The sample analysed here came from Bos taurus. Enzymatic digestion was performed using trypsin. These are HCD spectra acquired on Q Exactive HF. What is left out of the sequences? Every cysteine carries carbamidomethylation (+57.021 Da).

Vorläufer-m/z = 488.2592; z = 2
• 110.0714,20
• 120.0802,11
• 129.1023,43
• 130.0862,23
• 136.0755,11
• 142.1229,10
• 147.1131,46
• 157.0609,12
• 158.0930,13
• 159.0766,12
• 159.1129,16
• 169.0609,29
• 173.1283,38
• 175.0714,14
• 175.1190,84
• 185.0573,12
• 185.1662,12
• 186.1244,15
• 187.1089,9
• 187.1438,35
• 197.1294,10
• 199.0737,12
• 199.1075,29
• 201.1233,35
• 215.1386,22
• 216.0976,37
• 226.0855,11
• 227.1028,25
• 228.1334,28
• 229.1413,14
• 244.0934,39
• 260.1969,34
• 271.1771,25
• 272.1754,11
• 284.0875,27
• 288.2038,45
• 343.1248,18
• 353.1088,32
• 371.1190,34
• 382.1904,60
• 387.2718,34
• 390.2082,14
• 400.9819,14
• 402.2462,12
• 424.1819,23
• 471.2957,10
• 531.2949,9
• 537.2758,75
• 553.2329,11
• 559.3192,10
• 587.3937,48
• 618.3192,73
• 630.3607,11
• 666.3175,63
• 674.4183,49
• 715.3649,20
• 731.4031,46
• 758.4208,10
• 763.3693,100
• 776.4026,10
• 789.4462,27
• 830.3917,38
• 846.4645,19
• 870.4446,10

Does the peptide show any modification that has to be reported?
Negative.

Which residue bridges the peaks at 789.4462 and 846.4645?
Delta = 57.0183; match: glycine (G) (residue mass 57.0215).

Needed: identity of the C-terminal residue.
R = arginine.

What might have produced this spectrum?
#1 EGDSVTVLR - secure, 99%

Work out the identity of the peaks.
158.0930 -> y1-NH3 | 159.0766 -> a2 | 169.0609 -> b2-H2O | 175.1190 -> y1 | 271.1771 -> y2-NH3 | 284.0875 -> b3-H2O | 288.2038 -> y2 | 371.1190 -> b4-H2O | 387.2718 -> y3 | 471.2957 -> y4-NH3 | 587.3937 -> y5 | 674.4183 -> y6 | 789.4462 -> y7 | 846.4645 -> y8
Apparently also in the isolation window: LTPEFSQR, 2+, precursor 489.25. Ions: 215.1386 -> b2 | 390.2082 -> y3 | 537.2758 -> y4 | 666.3175 -> y5 | 763.3693 -> y6